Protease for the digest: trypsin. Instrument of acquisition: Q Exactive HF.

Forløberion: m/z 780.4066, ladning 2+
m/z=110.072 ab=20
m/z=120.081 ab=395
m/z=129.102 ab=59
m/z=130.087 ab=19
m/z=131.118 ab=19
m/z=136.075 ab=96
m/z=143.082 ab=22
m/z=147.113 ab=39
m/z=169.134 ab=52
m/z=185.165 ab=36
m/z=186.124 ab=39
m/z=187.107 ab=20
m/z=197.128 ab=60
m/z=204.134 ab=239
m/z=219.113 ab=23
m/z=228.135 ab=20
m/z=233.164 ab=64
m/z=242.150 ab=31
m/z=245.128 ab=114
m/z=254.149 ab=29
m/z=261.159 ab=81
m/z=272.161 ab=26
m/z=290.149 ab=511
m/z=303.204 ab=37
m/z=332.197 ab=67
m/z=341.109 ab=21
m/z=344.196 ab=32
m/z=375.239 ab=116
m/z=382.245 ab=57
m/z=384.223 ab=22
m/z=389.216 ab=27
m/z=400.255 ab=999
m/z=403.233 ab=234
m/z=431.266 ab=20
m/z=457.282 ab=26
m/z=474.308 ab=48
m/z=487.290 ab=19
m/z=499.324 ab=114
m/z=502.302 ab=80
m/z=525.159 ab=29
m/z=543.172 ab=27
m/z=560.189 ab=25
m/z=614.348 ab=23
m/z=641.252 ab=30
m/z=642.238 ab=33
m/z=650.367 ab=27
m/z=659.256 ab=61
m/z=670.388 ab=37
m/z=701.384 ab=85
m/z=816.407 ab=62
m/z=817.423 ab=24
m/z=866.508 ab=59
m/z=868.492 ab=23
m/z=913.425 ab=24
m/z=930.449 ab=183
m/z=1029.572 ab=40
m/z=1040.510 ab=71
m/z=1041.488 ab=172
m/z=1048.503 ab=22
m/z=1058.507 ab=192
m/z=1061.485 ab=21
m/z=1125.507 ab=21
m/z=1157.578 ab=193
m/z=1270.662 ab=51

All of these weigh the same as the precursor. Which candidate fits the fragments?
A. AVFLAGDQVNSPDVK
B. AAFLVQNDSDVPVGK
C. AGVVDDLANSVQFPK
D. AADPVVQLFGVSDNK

Option B: AAFLVQNDSDVPVGK. Looking at matched b and y ions, we get 4 for A, 17 for B, 2 for C and 3 for D.

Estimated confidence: almost certain
Fragment ions: 147.113 [y_1] | 204.134 [y_2] | 303.204 [y_3] | 400.255 [y_4] | 499.324 [y_5] | 614.348 [y_6] | 701.384 [y_7] | 816.407 [y_8] | 930.449 [y_9] | 1058.507 [y_10] | 1157.578 [y_11] | 1270.662 [y_12] | 143.082 [b_2] | 290.149 [b_3] | 403.233 [b_4] | 502.302 [b_5] | 1061.485 [b_10] | 129.102 [y_1-H2O] | 130.087 [y_1-NH3] | 186.124 [y_2-H2O] | 187.107 [y_2-NH3] | 382.245 [y_4-H2O] | 913.425 [y_9-NH3] | 1040.510 [y_10-H2O] | 1041.488 [y_10-NH3] | 375.239 [a_4] | 474.308 [a_5] | 169.134 [int(VP-CO)] | 197.128 [int(VP)] | 219.113 [int(AF)] | 228.135 [int(VQ)] | 233.164 [int(FL-CO)] | 254.149 [int(PVG)] | 261.159 [int(FL)] | 332.197 [int(AFL)] | 431.266 [int(AFLV)] | 120.081 [immonium F]